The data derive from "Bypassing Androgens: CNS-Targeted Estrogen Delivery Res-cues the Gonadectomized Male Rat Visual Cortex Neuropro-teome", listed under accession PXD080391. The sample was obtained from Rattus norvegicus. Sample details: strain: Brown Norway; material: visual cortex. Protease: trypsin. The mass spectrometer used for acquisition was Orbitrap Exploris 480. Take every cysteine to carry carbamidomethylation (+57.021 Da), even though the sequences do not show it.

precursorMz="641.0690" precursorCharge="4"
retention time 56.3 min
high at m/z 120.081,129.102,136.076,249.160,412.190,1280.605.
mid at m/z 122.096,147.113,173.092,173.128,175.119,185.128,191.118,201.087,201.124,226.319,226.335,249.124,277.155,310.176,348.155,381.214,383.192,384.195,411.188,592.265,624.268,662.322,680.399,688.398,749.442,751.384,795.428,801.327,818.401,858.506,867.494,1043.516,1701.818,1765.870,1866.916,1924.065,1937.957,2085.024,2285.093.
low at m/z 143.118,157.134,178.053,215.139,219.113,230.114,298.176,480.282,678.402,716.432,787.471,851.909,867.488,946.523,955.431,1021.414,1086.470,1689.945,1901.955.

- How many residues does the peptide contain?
  Length: 23 residues.

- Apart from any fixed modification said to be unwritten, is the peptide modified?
  Yes. What should be reported: deamidation on N17.

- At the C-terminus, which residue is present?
  Lysine, symbol K.

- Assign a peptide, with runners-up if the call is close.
  YLAEFATGNDRKEAAEN(+0.98)SLVAYK (prob. 0.95)

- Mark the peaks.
  136.076 is Imm-Y, 249.160 is a2, 120.081 is Imm-F, 129.102 is y1-H2O, 201.087 is int AE, 147.113 is y1, 1937.957 is y18, 1866.916 is y17, 173.092 is int AT, 173.128 is int SL-CO, 277.155 is b2, 2085.024 is y19, 381.214 is y3, 1765.870 is y16, 310.176 is y2, 680.399 is y6, 348.155 is int AEF, 795.428 is y7, 185.128 is int LA, 201.124 is int SL, 2285.093 is y21, 191.118 is int FA-CO, 157.134 is int LA-CO, 230.114 is int ATG, 219.113 is int FA, 480.282 is y4

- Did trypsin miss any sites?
  2, C-terminal to R11 and K12.

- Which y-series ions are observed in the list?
  y1, y2, y3, y4, y6, y7, y16, y17, y18, y19 and y21.

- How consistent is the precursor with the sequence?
  A theoretical m/z of 641.0684 puts the error at +0.9 ppm.

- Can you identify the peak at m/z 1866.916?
  That's y17 at m/z 1866.916, in other words the last 17 residues (TGNDRKEAAENSLVAYK), charge 1+.